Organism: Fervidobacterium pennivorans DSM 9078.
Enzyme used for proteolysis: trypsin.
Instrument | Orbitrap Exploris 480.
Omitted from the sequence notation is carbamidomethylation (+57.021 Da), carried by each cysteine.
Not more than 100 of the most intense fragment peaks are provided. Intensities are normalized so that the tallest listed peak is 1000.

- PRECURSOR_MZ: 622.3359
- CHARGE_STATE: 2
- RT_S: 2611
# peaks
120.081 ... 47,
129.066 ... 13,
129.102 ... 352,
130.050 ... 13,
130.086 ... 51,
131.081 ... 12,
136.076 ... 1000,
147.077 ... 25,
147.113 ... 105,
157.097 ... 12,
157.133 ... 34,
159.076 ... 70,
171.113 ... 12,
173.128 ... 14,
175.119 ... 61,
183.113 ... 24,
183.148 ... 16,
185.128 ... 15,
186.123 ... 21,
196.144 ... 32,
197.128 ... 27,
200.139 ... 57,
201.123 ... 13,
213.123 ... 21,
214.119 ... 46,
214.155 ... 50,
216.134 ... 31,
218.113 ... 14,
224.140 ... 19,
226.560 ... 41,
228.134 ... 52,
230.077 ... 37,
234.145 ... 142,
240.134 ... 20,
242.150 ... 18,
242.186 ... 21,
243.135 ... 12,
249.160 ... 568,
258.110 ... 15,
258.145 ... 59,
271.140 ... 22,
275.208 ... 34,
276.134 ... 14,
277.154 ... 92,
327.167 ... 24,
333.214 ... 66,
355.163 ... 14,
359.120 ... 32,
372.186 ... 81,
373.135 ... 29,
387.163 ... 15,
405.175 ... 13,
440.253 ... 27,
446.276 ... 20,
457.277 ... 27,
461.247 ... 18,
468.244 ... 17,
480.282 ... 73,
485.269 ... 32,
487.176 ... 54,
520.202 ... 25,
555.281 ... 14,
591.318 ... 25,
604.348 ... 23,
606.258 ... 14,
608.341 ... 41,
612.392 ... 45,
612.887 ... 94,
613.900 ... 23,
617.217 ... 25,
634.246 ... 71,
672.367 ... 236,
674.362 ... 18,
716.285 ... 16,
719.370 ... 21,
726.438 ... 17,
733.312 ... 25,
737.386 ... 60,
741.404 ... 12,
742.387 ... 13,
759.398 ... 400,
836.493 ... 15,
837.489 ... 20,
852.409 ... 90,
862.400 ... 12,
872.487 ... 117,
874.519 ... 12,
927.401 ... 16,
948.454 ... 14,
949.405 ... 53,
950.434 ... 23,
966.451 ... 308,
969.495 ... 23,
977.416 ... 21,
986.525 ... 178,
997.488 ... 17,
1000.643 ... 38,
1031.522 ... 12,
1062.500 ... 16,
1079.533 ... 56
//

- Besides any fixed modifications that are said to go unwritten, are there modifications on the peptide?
  No, none.

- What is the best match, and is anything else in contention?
  TGVNISPETVAR (secure, 99%)

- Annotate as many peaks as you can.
  m/z 759.398: y(7)
m/z 672.367: y(6)
m/z 986.525: y(9)
m/z 872.487: y(8)
m/z 372.186: b(4)
m/z 159.076: b(2)
m/z 175.119: y(1)
m/z 258.145: b(3)
m/z 485.269: b(5)
m/z 457.277: a(5)
m/z 969.495: y(9)-NH3
m/z 271.140: GVN internal
m/z 446.276: y(4)
m/z 240.134: b(3)-H2O
m/z 468.244: b(5)-NH3
m/z 555.281: b(6)-NH3
m/z 355.163: b(4)-NH3
m/z 131.081: a(2)
Probable co-eluting peptide: YLNDEQFVSK, charge 2, m/z 621.80; its peaks: y(1) 147.113, y(2) 234.145, b(2) 277.154, y(3) 333.214, y(4) 480.282, y(5) 608.341, y(6) 737.386, y(7) 852.409, y(8) 966.451, y(9) 1079.533